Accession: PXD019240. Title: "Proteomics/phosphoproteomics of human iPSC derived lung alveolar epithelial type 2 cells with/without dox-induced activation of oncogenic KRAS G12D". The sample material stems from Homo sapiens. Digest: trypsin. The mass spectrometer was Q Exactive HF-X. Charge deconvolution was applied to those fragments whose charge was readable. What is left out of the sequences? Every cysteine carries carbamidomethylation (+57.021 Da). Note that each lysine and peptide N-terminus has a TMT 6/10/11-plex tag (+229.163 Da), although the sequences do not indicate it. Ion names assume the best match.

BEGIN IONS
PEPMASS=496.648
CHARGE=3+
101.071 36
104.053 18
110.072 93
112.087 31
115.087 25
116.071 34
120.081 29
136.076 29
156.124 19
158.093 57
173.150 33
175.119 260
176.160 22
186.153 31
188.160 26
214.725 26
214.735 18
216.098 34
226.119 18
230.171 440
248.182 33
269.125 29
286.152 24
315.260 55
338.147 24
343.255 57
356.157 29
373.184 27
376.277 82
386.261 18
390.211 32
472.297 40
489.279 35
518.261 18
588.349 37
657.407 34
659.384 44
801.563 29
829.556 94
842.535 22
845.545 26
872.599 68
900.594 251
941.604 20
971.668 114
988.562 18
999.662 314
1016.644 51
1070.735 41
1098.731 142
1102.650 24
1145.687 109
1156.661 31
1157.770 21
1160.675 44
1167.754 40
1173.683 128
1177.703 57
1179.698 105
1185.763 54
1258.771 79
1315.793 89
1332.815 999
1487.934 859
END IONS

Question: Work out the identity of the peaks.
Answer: 101.071 imm Q, 112.087 imm R-NH3, 158.093 y1-NH3, 175.119 y1, 230.171 whole tag, 286.152 y2-NH3, 315.260 a1, 343.255 b1, 373.184 y3-NH3, 390.211 y3, 472.297 b2, 489.279 y4, 588.349 y5, 659.384 y6, 801.563 a3, 829.556 b3, 872.599 a4, 900.594 b4, 971.668 a5, 999.662 b5, 1016.644 y7, 1070.735 a6, 1098.731 b6, 1145.687 y8, 1157.770 a7, 1167.754 b7-H2O, 1185.763 b7, 1487.934 p

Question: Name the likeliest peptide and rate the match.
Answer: IEKAVVSQR
Probability: 0.99

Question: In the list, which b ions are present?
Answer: b1, b2, b3, b4, b5, b6 and b7.